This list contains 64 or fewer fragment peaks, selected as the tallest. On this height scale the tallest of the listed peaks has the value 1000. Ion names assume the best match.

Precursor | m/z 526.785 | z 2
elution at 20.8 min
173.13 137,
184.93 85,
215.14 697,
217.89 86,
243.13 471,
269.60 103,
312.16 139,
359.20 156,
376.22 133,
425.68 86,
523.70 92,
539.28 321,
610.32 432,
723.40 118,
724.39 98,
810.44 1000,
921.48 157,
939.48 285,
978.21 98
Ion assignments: 215.14 is a2, 243.13 is b2, 312.16 is b3-H2O, 359.20 is y3-NH3, 376.22 is y3, 539.28 is y4, 610.32 is y5, 723.40 is y6, 810.44 is y7, 921.48 is y8-H2O, 939.48 is y8
Peptide: LESLAYQTK (prob. 99%)
Elemental formula: C47H77N11O16
Monoisotopic mass: 1051.5550 Da
Matched intensity: 83%
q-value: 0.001
Cleavage: one end was not made by the enzyme
Order not shown by the fragments: Q7-K9

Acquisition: The sample material stems from Eubacterium maltosivorans. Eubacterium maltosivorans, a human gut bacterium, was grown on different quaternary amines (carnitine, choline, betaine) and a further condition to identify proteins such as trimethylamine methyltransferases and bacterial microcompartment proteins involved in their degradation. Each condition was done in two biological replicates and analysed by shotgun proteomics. Recorded for this sample: material: cells; medium: basal medium with 2.5 g/L peptone and 2.5 g/L yeast extract; treatment: betaine; dose: 20 mM; time: late exponential phase. The protease used was trypsin. Instrument: Orbitrap Exploris 480 (fragmentation by HCD).